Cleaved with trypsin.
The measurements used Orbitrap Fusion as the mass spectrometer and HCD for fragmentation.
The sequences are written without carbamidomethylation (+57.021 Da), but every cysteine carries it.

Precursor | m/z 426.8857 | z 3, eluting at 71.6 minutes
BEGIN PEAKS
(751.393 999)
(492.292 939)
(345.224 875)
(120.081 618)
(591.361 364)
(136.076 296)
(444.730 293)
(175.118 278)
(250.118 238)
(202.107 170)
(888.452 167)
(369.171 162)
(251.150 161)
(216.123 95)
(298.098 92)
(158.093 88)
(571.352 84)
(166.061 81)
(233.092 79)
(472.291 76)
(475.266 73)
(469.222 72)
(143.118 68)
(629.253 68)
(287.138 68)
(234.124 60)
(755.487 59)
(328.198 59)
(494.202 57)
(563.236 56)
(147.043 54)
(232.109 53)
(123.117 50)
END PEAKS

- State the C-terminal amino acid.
  Arginine (R)

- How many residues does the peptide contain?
  10 residues.

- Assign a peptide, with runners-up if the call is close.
  1) NYIHCVFGIR 99%

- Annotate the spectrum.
  120.081 Imm-F, 136.076 Imm-Y, 158.093 y1-NH3, 175.118 y1, 250.118 a2, 251.150 internal IH, 298.098 internal HC, 328.198 y3-NH3, 345.224 y3, 444.730 y7 2+, 475.266 y4-NH3, 492.292 y4, 591.361 y5, 751.393 y6, 888.452 y7